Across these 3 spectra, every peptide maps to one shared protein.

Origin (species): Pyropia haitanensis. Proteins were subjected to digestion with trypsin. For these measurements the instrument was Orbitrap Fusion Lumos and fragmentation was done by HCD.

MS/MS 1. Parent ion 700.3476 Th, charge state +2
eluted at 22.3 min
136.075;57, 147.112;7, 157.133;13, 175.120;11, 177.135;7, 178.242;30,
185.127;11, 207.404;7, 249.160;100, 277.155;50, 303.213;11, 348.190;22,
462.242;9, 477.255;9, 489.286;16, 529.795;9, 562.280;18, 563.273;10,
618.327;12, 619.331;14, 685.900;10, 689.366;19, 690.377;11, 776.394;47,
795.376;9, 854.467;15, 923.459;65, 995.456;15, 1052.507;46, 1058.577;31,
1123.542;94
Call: YLAEFSAEADRK
Confidence in the match: 99%
Annotated peaks: Y immonium 136.075 | y1 147.112 | int. LA-CO 157.133 | int. LA 185.127 | a2 249.160 | b2 277.155 | y2 303.213 | b3 348.190 | y8++ 462.242 | y4 489.286 | y10++ 562.280 | y5 618.327 | y6 689.366 | y7 776.394 | y8 923.459 | y9 1052.507 | y10 1123.542

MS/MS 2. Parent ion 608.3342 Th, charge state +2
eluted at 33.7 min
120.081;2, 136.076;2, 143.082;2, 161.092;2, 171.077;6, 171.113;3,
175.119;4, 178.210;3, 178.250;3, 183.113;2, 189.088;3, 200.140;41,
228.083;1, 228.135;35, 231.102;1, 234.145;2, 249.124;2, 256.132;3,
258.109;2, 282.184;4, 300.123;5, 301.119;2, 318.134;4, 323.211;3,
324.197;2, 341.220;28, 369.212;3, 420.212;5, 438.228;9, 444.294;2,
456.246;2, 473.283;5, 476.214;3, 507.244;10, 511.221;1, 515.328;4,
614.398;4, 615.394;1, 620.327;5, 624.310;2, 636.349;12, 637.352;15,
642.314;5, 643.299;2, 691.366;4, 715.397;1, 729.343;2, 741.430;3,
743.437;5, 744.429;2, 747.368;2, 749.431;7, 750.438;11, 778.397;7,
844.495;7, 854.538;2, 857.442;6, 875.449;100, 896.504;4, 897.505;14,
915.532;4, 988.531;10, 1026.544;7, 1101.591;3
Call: NLIPSALSGESK
Confidence in the match: 99%
Annotated peaks: a2 200.140 | b2 228.135 | y2 234.145 | int. PSA 256.132 | b3-H2O 323.211 | b3 341.220 | int. IPSA 369.212 | y4 420.212 | y9++ 438.228 | int. PSALS 456.246 | y5 507.244 | y6 620.327 | y7 691.366 | y8 778.397 | y9-H2O 857.442 | y9 875.449 | y10 988.531

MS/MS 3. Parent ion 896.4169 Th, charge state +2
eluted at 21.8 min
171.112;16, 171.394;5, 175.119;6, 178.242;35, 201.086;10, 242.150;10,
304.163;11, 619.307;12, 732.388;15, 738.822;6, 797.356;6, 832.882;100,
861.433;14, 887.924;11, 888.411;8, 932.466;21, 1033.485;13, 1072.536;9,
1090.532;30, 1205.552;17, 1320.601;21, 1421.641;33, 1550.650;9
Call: VAAETDDGTAELSVEER
Confidence in the match: 99%
Annotated peaks: b2 171.112 | y1 175.119 | int. AE 201.086 | b3 242.150 | y2 304.163 | y5 619.307 | y6 732.388 | y7 861.433 | y8 932.466 | y10-H2O 1072.536 | y10 1090.532 | y11 1205.552 | y12 1320.601 | y13 1421.641

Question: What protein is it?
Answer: Uncharacterized protein (I4F81_000676, A0ACC3BJH8, Pyropia yezoensis).

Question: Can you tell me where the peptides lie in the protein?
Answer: VAAETDDGTAELSVEER (32-48), NLIPSALSGESK (113-124), YLAEFSAEADRK (137-148).

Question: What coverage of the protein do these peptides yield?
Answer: Residue count: 41 covered of 260 total (16%).